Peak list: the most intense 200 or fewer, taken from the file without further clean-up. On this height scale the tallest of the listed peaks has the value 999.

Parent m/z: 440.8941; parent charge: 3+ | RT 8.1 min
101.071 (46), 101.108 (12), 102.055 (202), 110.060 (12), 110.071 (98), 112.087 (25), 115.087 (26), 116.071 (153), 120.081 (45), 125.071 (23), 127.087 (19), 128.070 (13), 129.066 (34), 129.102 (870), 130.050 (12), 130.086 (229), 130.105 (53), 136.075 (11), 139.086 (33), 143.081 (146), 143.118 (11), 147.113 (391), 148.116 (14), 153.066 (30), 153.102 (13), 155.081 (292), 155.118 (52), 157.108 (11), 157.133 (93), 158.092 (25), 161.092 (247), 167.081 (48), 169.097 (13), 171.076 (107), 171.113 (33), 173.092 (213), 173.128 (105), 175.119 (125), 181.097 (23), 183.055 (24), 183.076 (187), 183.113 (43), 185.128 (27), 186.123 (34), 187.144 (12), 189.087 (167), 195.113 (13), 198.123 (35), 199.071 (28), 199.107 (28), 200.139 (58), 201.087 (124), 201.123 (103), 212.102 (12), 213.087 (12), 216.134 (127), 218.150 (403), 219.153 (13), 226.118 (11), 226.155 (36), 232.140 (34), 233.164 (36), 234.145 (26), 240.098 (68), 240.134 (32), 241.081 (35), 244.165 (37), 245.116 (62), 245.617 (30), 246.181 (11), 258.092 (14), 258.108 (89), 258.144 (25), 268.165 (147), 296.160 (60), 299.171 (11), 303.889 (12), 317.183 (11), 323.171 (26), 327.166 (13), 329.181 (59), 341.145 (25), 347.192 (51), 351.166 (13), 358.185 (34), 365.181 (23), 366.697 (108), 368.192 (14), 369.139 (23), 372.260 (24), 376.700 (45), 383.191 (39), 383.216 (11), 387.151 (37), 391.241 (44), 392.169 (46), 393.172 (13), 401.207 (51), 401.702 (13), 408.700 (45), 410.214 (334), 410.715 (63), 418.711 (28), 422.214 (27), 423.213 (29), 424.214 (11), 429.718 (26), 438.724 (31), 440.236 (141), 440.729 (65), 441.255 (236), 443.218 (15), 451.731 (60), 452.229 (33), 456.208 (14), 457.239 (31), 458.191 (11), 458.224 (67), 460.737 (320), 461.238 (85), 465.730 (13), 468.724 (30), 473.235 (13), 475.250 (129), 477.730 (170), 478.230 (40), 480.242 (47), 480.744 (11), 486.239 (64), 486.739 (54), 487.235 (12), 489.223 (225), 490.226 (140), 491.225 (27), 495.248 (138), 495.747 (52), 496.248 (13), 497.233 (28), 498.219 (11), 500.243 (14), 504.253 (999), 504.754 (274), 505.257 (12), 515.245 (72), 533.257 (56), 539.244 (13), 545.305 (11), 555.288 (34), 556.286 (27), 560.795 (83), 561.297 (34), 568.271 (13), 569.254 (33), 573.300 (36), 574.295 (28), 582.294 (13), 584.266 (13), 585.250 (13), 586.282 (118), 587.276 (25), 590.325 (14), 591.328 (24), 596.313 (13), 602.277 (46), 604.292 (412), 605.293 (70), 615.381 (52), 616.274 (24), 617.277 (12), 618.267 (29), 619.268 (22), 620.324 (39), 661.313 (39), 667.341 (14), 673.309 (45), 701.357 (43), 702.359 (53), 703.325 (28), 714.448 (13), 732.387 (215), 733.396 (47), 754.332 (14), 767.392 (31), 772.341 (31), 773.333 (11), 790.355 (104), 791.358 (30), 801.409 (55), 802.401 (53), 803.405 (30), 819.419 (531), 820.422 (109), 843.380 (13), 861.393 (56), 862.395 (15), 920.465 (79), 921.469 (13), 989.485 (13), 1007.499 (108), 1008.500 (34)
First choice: EAISTSKEQEAK
Confidence: very strong
Other candidates: none
Mods: none | Formula: C54H93N15O23 | Theoretical neutral mass: 1319.6569 Da | Intensity explained: 63% | Bonds covered: 11 of 11 | Source protein: Synaptosomal-associated protein 29 (SNAP29, O95721) | Organism: Homo sapiens | Measured neutral mass: 1319.660 Da | Residues the ladder does not order: none
Peaks accounted for: 101.071: imm. Q | 101.108: imm. K | 102.055: a1 | 129.102: y1-H2O | 130.086: y1-NH3 | 130.105: y1-H2O iso1 | 147.113: y1 | 148.116: y1 iso1 | 157.133: int(AI-CO) | 161.092: int(ST-CO) | 171.076: int(ST-H2O) | 173.092: a2 | 183.076: b2-H2O | 185.128: int(AI) | 189.087: int(ST) | 198.123: int(SK-H2O) | 200.139: y2-H2O | 201.087: b2 | 201.123: y2-NH3 | 216.134: int(SK) | 218.150: y2 | 219.153: y2 iso1 | 240.098: int(EQ-H2O) | 240.134: int(KE-H2O) | 258.108: int(EQ) | 258.144: int(KE) | 296.160: b3-H2O | 299.171: int(TSK-H2O) | 317.183: int(TSK) | 329.181: y3-H2O | 347.192: y3 | 358.185: y6-NH3++ | 366.697: y6++ | 369.139: int(EQE-H2O) | 383.191: b4-H2O | 387.151: int(EQE) | 401.702: y7-NH3++ | 410.214: y7++ | 410.715: y7++ iso1 | 451.731: y8-H2O++ | 452.229: y8-H2O++ iso1 | 457.239: y4-H2O | 458.191: int(EQEA) | 458.224: y4-NH3 | 460.737: y8++ | 461.238: y8++ iso1 | 473.235: int(SKEQ) | 475.250: y4 | 495.248: y9-H2O++ | 495.747: y9-H2O++ iso1 | 496.248: y9-H2O++ iso2 | 504.253: y9++ | 504.754: y9++ iso1 | 505.257: y9++ iso2 | 515.245: int(KEQE) | 560.795: y10++ | 561.297: y10++ iso1 | 586.282: y5-H2O | 596.313: y11++ | 604.292: y5 | 605.293: y5 iso1 | 732.387: y6 | 733.396: y6 iso1 | 801.409: y7-H2O | 819.419: y7 | 820.422: y7 iso1 | 920.465: y8 | 921.469: y8 iso1 | 989.485: y9-H2O | 1007.499: y9 | 1008.500: y9 iso1

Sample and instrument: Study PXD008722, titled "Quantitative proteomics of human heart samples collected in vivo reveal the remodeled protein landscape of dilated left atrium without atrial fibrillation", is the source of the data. Source organism: Homo sapiens. The digestion used trypsin. Run on Q Exactive, fragmented with HCD.